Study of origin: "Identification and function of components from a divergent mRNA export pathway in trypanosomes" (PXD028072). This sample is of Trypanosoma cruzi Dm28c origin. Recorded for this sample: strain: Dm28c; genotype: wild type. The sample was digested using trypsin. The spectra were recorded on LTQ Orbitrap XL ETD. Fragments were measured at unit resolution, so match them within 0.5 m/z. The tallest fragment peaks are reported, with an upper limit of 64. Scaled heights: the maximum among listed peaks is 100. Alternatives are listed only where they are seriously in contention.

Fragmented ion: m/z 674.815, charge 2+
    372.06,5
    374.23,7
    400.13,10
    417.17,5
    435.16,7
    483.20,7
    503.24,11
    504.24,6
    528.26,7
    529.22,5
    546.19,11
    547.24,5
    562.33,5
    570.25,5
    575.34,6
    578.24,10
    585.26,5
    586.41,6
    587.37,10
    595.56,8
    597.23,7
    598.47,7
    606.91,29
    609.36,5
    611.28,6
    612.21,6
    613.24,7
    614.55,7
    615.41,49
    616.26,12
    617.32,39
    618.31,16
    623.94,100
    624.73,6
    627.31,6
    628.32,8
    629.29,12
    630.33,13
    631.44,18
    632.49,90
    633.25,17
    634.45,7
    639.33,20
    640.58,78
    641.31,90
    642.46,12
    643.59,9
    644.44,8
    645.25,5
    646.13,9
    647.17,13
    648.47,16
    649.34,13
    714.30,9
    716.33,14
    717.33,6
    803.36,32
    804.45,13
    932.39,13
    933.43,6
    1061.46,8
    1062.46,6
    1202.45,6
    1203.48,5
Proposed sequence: SAEEESVNEVQK, very high
Mods: none; Share of listed intensity explained: 25%; Bonds covered: 9 of 11; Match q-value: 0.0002; Source protein: TOG domain-containing protein (TCDM_02382, V5BWD5); Residues: 156-167; Precursor neutral mass: 1347.615 Da
Assigned peaks: y3 (374.23), b4-17 (400.13), b4 (417.17), y4 (503.24), b5-18 (528.26), b5 (546.19), b5 13C (547.24), y5 (617.32), y5 13C (618.31), y11^2+ (631.44), b7-18 (714.30), y6 (716.33), y6 13C (717.33), y7 (803.36), y7 13C (804.45), y8 (932.39), y8 13C (933.43), y9 (1061.46), y9 13C (1062.46), b11 (1202.45), b11 13C (1203.48)